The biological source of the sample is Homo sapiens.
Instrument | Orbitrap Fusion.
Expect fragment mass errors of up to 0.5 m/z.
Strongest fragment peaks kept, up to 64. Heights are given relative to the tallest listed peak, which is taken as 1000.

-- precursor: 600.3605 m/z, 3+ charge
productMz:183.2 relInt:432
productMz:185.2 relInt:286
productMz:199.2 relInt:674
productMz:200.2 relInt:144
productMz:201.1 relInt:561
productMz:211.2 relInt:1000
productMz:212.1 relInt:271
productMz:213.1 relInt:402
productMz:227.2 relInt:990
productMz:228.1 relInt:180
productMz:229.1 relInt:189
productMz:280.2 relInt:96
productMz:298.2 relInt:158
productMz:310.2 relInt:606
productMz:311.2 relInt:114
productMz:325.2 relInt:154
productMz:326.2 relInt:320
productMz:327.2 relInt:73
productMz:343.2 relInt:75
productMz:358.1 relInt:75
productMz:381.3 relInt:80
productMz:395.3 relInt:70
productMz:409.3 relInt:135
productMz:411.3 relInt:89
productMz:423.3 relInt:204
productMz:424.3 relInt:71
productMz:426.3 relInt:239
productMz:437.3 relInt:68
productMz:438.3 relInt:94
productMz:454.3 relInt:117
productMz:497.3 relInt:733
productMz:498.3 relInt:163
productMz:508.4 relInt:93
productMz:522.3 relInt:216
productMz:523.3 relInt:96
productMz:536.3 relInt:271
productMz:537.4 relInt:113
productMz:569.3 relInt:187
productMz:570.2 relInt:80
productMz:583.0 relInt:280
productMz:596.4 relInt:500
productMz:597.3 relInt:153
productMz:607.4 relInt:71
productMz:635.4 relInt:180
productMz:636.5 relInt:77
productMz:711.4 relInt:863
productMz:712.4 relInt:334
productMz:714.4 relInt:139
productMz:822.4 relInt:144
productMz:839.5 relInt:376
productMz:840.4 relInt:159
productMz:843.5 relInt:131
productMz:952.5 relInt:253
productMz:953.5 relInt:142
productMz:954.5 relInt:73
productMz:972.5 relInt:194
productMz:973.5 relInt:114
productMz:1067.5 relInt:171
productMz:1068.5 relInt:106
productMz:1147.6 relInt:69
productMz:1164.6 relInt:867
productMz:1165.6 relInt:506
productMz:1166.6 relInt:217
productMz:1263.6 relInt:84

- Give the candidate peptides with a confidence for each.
  LLVPLVPDLQDVAQLR(+10)
P(correct): 99%
Other candidates: none close

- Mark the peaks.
  y1	185.2
y2	298.2
y3	426.3
y4	497.3
y5	596.4
y6	711.4
y7	839.5
y8	952.5
y9	1067.5
y10	1164.6
y10^2	583.0
y11	1263.6
y15^2	843.5
b2	227.2
b3	326.2
b4	423.3
b5	536.3
b6	635.4
y2-H2O	280.2
y3-NH3	409.3
y7-NH3	822.4
y10-NH3	1147.6
b7-H2O	714.4
a2	199.2
a4	395.3
a5	508.4
a6	607.4
y4 iso1	498.3
b5 iso1	537.4
y5 iso1	597.3
b6 iso1	636.5
y6 iso1	712.4
y7 iso1	840.4
y8 iso1	953.5
y9 iso1	1068.5
y10 iso1	1165.6